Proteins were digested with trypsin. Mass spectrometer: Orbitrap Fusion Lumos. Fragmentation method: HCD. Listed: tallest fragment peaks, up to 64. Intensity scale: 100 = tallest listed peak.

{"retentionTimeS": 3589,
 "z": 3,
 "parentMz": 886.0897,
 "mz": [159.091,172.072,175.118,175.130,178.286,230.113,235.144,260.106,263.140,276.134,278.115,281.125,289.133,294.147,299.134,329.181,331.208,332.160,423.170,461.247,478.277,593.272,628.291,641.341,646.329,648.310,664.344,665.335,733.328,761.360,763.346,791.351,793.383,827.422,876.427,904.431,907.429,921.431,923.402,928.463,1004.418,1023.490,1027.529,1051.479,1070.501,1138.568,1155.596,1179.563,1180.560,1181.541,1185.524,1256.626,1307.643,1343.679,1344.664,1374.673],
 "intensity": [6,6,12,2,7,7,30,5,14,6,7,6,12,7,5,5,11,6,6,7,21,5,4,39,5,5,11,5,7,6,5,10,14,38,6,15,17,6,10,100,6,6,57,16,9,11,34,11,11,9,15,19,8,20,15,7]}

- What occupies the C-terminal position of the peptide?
  Arginine, symbol R.

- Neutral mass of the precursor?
  2655.247 Da [(m/z − 1.00728) × 3].

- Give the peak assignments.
  y1 +R	175.118
y3 +GV	331.208
y4 +F	478.277
y5 +Y	641.341
y6 +W	827.422
y7 +T	928.463
y8 +V	1027.529
y9 +Q	1155.596
y10 +T	1256.626
y11 +S	1343.679
b2 +YV	263.140
b3 +C(+57.02)	423.170
b4^2 +K	276.134
b5 +I	664.344
b6 +E	793.383
b7 +N	907.429
b8 +Y	1070.501
b9 +D	1185.524
b9^2	593.272
y4-NH3	461.247
y9-NH3	1138.568
b5-H2O	646.329
a2	235.144
int TQ	230.113
int VC(+57.02)	260.106
int NY	278.115
int C(+57.02)K	289.133
int TQV	329.181
imm. W	159.091

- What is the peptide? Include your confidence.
  1. YVC(+57.02)KIENYDQSTQVTWYFGVR, 99%

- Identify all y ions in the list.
  y1, y3, y4, y5, y6, y7, y8, y9, y10 and y11.

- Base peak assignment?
  For m/z 928.463, the assignment is y7: the last 7 residues (TWYFGVR), charge 1+.